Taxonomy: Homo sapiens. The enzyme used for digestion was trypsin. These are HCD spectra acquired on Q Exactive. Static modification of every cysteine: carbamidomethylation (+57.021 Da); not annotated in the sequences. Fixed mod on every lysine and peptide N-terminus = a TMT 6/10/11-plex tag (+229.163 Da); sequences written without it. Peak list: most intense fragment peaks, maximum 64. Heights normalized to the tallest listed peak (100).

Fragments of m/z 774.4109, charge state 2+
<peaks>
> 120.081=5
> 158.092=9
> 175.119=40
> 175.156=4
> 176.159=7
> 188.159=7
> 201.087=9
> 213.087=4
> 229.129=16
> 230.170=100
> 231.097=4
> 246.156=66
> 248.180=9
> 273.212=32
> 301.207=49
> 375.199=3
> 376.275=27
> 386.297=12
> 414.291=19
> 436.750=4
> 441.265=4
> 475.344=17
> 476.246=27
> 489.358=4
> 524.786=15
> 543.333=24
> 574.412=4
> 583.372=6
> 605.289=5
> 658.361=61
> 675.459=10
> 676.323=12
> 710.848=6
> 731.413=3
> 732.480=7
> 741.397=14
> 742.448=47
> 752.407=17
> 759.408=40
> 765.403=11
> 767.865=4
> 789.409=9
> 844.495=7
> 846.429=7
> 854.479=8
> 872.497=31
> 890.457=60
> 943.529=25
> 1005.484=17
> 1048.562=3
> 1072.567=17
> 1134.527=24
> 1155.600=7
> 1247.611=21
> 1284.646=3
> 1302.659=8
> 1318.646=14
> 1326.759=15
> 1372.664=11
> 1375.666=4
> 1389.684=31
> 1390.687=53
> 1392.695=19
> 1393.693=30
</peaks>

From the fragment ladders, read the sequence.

The precursor ion (m/z 774.4109, charge 2+) has a neutral mass of 1546.807 Da.

y series, reading in from the C-terminus, initial value water plus a proton (19.018):
y1 175.119: +156.101 = R
y2 246.156: +71.037 = A
y3 375.199: +129.043 = E
y4 476.246: +101.047 = T
y5 605.289: +129.043 = E
y6 676.323: +71.034 = A
y7 789.409: +113.086 = L/I
y8 890.457: +101.048 = T
y9 1005.484: +115.027 = D
y10 1134.527: +129.043 = E
y11 1247.611: +113.084 = L/I
Interval from the last y ion to the full peptide (MH+): 300.20 = A with the terminal +229.16

b ladder from the N-terminus, baseline proton = 1.007:
b1 301.207: +300.200 = A with the terminal +229.16
b2 414.291: +113.084 = L/I
b3 543.333: +129.042 = E
b4 658.361: +115.028 = D
b5 759.408: +101.047 = T
b6 872.497: +113.089 = L/I
b7 943.529: +71.032 = A
b8 1072.567: +129.038 = E
b10 1302.659: +230.092 = a mass that would fit E + T, or M + V
Taking water and the last b ion from MH+ leaves 227.14 = a mass that would fit A + R, or L/I + N, or Q + V

The peptide in the match is ALEDTLAETEAR, at 1546.804 Da by calculation. The ladders do not distinguish L from I.

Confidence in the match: confident, 99%
Matched peaks: y(1)-NH3 at 158.092, y(1) at 175.119, AE internal at 201.087, ET-H2O internal at 213.087, y(2)-NH3 at 229.129, intact tag at 230.170, ET internal at 231.097, y(2) at 246.156, a(1) at 273.212, b(1) at 301.207, y(3) at 375.199, a(2) at 386.297, b(2) at 414.291, y(4) at 476.246, b(3) at 543.333, y(5) at 605.289, b(4) at 658.361, y(6) at 676.323, a(5) at 731.413, b(5)-H2O at 741.397, b(5) at 759.408, prec-H2O²⁺ at 765.403, y(7) at 789.409, a(6) at 844.495, b(6)-H2O at 854.479, b(6) at 872.497, y(8) at 890.457, b(7) at 943.529, y(9) at 1005.484, b(8) at 1072.567, y(10) at 1134.527, b(9)-H2O at 1155.600, y(11) at 1247.611, b(10)-H2O at 1284.646, b(10) at 1302.659